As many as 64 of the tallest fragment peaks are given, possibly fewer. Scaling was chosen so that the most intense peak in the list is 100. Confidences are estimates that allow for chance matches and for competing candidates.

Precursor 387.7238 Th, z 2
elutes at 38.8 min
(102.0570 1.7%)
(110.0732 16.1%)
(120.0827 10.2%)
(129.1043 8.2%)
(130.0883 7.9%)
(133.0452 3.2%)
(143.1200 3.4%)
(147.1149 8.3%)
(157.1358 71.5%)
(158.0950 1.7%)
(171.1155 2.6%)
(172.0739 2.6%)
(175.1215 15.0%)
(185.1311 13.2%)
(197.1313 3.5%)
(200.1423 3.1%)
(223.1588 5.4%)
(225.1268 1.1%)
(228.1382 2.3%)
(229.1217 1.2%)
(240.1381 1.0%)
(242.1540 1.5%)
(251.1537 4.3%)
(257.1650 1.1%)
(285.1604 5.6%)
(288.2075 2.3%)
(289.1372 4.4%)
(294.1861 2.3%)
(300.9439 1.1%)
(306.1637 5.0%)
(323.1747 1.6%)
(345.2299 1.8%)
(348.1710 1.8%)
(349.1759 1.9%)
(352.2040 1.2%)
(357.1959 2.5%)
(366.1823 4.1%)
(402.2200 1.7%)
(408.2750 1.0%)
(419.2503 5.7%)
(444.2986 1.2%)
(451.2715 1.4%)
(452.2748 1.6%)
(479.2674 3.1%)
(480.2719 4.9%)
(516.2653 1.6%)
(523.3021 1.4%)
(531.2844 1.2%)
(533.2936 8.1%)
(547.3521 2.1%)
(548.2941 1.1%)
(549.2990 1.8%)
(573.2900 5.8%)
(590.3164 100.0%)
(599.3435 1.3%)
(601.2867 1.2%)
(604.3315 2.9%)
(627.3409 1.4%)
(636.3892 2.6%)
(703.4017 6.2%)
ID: ALGNLMR, probability 99%
Molecular formula: C32H59N11O9S | Calculated mass: 773.4218 Da | Precursor error: +14.5 ppm | Intensity explained: 68% | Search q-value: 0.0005 | Residues the ladder does not order: none
Fragment assignments: 143.1200: LG-28 internal | 157.1358: a2 | 158.0950: y1-17 | 171.1155: LG internal | 172.0739: GN internal | 175.1215: y1 | 185.1311: b2 | 200.1423: NL-28 internal | 228.1382: NL internal | 242.1540: b3 | 285.1604: LGN internal | 289.1372: y2-17 | 306.1637: y2 | 352.2040: y6^2 | 402.2200: y3-17 | 419.2503: y3 | 451.2715: b5-18 | 516.2653: y4-17 | 533.2936: y4 | 573.2900: y5-17 | 590.3164: y5 | 703.4017: y6

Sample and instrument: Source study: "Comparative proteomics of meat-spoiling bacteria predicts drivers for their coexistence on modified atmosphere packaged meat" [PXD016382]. The sample: material: bacterial cells; medium: meat simulation medium; time: exponential growth phase. Proteins were proteolysed with trypsin. Data were collected with HCD fragmentation on Q Exactive HF-X.